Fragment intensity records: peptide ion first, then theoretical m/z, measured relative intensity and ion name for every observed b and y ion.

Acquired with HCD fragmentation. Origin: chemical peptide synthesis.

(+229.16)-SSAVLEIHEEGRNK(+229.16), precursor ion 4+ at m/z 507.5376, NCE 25
1) [352.224,24] y4^2+
2) [366.867,29] y7^3+
3) [404.561,41] y8^3+
4) [416.746,12] y5^2+
5) [447.576,6] y9^3+
6) [475.271,29] b3
7) [481.267,41] y6^2+
8) [485.270,24] y10^3+
9) [533.808,12] b8^2+
10) [549.796,100] y7^2+
11) [574.340,59] b4
12) [598.330,6] b9^2+
13) [606.338,47] y8^2+
14) [662.851,18] b10^2+
15) [670.860,53] y9^2+
16) [687.424,24] b5
17) [727.402,24] y10^2+
18) [816.466,53] b6
19) [929.551,12] b7

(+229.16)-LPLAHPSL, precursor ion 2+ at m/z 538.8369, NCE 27
1) [110.071,12] immonium H
2) [219.134,6] y2
3) [316.187,100] y3
4) [343.254,12] b1
5) [381.247,35] b5^2+
6) [429.774,5] b6^2+
7) [453.246,5] y4
8) [473.290,21] b7^2+
9) [553.391,4] b3
10) [624.428,37] b4
11) [734.420,3] y7
12) [761.487,81] b5

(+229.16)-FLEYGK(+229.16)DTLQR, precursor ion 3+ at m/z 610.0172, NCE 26
1) [175.119,24] y1
2) [303.178,2] y2
3) [377.239,7] b1
4) [490.323,6] b2
5) [517.309,53] y4
6) [523.811,3] y7^2+
7) [598.858,9] b6^2+
8) [605.343,34] y8^2+
9) [619.365,20] b3
10) [632.336,2] y5
11) [656.371,100] b7^2+
12) [669.864,6] y9^2+
13) [706.895,19] b8^2+
14) [726.406,18] y10^2+
15) [763.437,23] b9^2+
16) [782.429,2] b4
17) [827.466,43] b10^2+

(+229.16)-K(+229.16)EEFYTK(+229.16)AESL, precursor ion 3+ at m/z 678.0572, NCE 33
1) [132.102,7] y1
2) [219.134,21] y2
3) [294.218,10] b1^2+
4) [358.739,59] b2^2+
5) [423.260,100] b3^2+
6) [496.794,69] b4^2+
7) [578.326,65] b5^2+
8) [587.428,7] b1
9) [628.850,24] b6^2+
10) [776.472,21] y5
11) [807.479,10] b7^2+
12) [842.997,7] b8^2+
13) [845.513,7] b3
14) [877.519,34] y6
15) [907.519,17] b9^2+
16) [992.582,7] b4
17) [1040.583,24] y7
18) [1155.645,7] b5
19) [1187.651,28] y8
20) [1316.694,10] y9